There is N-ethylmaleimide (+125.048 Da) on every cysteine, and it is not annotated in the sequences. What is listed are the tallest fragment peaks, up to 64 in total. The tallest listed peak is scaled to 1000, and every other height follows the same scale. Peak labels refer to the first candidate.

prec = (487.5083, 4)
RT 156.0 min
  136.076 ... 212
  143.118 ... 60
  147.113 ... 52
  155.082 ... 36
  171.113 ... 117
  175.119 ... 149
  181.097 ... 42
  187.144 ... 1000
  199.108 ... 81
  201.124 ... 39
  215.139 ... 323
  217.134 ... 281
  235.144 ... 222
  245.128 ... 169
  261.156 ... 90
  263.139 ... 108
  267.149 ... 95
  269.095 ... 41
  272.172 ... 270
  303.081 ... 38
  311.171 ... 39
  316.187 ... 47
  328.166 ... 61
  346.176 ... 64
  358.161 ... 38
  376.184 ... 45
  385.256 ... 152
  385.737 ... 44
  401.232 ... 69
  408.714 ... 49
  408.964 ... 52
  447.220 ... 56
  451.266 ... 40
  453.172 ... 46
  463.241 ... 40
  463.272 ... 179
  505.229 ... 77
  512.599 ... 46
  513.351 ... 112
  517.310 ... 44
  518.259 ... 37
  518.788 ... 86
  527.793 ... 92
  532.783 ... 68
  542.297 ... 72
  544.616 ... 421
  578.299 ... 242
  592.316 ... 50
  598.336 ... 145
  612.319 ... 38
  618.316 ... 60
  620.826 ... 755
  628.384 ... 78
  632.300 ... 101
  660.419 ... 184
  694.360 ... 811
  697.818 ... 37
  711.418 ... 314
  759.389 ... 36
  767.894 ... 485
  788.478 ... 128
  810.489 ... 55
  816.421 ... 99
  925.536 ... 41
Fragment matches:
m/z 175.119: y1
m/z 272.172: y2
m/z 385.256: y3
m/z 513.351: y4
m/z 660.419: y5
m/z 788.478: y6
m/z 925.536: y7
m/z 463.272: y7^2
m/z 527.793: y8^2
m/z 592.316: y9^2
m/z 620.826: y10^2
m/z 694.360: y11^2
m/z 463.241: y11^3
m/z 767.894: y12^2
m/z 816.421: y13^2
m/z 544.616: y13^3
m/z 408.714: y13^4
m/z 578.299: y14^3
m/z 215.139: b2
m/z 316.187: b3
m/z 518.788: y8-H2O^2
m/z 542.297: b5-H2O
m/z 187.144: a2
m/z 171.113: int TP-CO
m/z 181.097: int TP-H2O
m/z 199.108: int TP
m/z 217.134: int PF-CO
m/z 245.128: int PF
m/z 328.166: int TPF-H2O
m/z 346.176: int TPF
m/z 453.172: int GEEH
m/z 517.310: int QFKI
m/z 408.964: y13^4 M+1
Putative peptide: TLTPFFGEEHQFKIPR
Certainty: 0.99
Alternatives: none in contention
PTMs: none
Formula: C92H135N23O24
Backbone bonds with an ion: 14 of 15
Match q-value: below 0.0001
Protein match: GTPase-activating protein (RasGAP1, P48423)
Position in protein: 93-108
Measured neutral mass: 1946.004 Da
Residues whose order the peaks leave open: T1-L2

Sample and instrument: Material from Drosophila melanogaster was analysed. The study asks how the E3 ubiquitin ligase Hakai contributes to the m6A mRNA methyltransferase complex in Drosophila S2R+ cells. Proteome analyses compared Hakai-depleted cells with lacZ dsRNA control cells using SILAC forward and reverse label swaps, and label-free proteomes were acquired for control knockdowns. Experimental condition: strain: S2R+; material: cells; genotype: control knockdown (lacZ dsRNA). Proteins were proteolysed with trypsin. Tandem mass spectra were obtained on Q Exactive Plus by means of HCD fragmentation.